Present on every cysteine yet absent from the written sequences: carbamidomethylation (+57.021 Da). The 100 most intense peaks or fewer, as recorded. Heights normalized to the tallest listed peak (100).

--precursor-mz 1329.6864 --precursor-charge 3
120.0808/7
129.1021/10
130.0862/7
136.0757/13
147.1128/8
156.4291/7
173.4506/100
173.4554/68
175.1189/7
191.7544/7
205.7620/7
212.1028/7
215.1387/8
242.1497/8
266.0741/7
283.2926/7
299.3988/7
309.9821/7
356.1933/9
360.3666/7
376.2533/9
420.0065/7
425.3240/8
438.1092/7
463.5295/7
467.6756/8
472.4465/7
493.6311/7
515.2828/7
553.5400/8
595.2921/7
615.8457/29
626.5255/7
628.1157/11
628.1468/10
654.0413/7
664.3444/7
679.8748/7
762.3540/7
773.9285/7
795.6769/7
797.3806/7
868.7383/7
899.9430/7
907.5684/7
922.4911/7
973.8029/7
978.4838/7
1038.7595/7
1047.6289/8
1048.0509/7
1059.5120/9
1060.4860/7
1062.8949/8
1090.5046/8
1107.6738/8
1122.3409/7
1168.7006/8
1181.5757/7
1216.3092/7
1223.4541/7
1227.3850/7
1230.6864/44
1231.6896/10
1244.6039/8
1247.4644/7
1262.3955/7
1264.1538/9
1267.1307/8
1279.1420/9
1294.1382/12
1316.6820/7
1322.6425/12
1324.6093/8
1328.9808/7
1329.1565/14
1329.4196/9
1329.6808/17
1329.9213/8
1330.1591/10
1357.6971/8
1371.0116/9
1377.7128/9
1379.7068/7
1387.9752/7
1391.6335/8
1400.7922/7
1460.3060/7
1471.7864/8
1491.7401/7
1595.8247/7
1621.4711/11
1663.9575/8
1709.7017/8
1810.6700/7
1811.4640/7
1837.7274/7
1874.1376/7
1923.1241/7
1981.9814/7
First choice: ERFPSADEIHVVSSTYEGLLQEVGIPPNSYIAIVTR
Chance of being right: 0.60
Alternative assignments: none
Measured neutral mass: 3986.037 Da
Assignments:
120.0808 immonium F
136.0757 immonium Y
175.1189 y1
615.8457 y11++
1059.5120 b19++
1230.6864 y11
1231.6896 y11 isotope
1244.6039 b22++
1294.1382 b23++
1322.6425 b24++
1329.6808 precursor+++
1400.7922 y13
1471.7864 y27++

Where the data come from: Species listed for the study: Sulfurospirillum multivorans and Sulfurospirillum cavolei NBRC 109482. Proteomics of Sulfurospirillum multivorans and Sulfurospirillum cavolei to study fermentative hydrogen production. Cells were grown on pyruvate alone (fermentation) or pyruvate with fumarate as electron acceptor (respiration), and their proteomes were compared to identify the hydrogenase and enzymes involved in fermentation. The digesting enzyme was trypsin. Fragmentation: HCD; instrument: Orbitrap Fusion.